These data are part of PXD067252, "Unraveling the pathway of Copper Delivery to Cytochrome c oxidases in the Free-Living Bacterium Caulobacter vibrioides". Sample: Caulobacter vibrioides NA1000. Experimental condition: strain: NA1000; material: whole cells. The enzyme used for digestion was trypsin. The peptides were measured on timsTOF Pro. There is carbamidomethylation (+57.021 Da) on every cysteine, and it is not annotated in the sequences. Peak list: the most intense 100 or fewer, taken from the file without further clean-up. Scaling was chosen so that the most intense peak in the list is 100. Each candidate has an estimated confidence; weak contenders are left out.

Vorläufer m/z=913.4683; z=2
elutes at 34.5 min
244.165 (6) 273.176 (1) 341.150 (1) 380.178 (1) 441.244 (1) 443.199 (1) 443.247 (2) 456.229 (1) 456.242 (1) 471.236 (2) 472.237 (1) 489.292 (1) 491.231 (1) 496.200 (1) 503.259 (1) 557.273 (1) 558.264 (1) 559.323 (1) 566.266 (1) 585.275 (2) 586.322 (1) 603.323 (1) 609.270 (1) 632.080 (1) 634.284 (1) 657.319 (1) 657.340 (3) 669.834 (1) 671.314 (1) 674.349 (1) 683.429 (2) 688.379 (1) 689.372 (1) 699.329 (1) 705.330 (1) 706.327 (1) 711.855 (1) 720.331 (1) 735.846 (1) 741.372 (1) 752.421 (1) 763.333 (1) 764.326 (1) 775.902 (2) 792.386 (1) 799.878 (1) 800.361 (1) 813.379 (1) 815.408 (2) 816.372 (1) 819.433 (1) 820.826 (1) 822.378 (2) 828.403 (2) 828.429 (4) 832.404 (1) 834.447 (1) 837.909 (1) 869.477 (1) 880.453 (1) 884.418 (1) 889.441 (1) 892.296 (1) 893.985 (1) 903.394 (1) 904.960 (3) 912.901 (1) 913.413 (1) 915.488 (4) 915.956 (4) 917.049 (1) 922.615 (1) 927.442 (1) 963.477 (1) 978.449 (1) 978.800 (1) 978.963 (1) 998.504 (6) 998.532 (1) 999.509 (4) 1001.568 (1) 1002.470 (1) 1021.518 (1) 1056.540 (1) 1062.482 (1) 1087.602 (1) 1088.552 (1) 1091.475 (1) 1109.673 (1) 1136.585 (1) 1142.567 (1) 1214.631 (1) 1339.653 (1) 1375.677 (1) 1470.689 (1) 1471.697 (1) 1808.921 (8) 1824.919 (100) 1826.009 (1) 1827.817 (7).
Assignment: YLGHSVNNIPQDMLPK
Est. probability: 0.90
Modifications: none; Backbone bonds with an ion: 7 of 15; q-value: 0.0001; Protein: Putrescine-binding periplasmic protein (CCNA_03239, A0A0H3CBV6); Taxon: Caulobacter vibrioides; Residues the ladder does not order: Y1-H4, N7-I9, P10-Q11, M13-L14, P15-K16
Peak identities:
244.165,y2
471.236,b4
472.237,b4 isotope
558.264,b5
603.323,y5
657.340,b6
669.834,b12²⁺
828.429,y7
904.960,p-NH3²⁺
998.504,b9
999.509,b9 isotope